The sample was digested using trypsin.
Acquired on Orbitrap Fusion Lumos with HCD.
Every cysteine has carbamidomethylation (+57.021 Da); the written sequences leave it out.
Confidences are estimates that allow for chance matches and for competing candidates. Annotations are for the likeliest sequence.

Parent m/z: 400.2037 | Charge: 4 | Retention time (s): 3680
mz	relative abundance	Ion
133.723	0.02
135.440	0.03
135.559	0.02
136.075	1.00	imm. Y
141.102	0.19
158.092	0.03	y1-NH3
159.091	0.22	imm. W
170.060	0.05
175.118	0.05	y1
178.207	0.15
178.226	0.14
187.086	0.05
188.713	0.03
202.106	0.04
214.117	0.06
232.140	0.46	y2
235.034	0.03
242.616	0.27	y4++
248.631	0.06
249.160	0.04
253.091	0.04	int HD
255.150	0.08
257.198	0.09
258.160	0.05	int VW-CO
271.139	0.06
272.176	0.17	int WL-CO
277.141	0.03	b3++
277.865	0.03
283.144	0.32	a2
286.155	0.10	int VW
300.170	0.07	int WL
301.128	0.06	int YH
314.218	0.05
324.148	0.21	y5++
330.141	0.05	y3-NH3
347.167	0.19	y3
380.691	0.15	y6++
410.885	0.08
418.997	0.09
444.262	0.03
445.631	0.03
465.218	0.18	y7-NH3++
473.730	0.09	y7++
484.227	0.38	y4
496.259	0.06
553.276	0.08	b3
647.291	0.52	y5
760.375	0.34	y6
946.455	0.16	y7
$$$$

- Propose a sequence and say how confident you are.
  1. YFK(+114.04)VWLYHDGR, 99%

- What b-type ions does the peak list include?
  b3.

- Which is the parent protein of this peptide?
  Carnitine O-palmitoyltransferase 1, liver isoform (CPT1A, P50416), residues 342 to 352.

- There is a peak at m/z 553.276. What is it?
  m/z 553.276 is labelled b3, which refers to the first 3 residues (YFK), charge 1+.

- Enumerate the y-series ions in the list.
  y1, y2, y3, y4, y5, y6 and y7.